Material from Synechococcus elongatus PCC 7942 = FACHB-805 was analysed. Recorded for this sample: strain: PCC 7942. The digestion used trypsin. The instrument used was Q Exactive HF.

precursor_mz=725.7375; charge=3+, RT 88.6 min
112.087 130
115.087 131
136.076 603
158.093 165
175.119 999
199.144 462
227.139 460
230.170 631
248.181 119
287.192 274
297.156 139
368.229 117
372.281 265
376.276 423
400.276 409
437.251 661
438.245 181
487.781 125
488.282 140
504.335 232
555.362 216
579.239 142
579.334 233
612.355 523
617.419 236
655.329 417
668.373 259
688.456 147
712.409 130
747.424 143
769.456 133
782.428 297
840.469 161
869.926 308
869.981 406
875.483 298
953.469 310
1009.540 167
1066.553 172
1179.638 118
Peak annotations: 175.119 [y1 +R]; 437.251 [y3 +YV]; 953.469 [y9]; 1066.553 [y10 +L]; 1179.638 [y11 +L]; 668.373 [y12 2+ +R]; 782.428 [y14 2+ +LD]; 287.192 [b1 +(tmt)-G]; 400.276 [b2 +L]; 612.355 [b4 +PD]; 840.469 [b6 +LD]; 712.409 [b12 2+]; 869.981 [b15 2+ +ISD]; 158.093 [y1-NH3]; 372.281 [a2]; 112.087 [R-NH3 immonium]; 136.076 [Y immonium]; 230.170 [whole tag]
Match: (tmt)-GLPDLDRLLGGSISDYVR, very strong, 99%
Modified residues: a TMT 6/10/11-plex tag on the N-terminus
Elemental formula: C93[13C]4H160N25[15N]O30
Calculated mass: 2174.1898 Da
Mass error: +0.4 ppm
Matched intensity: 57%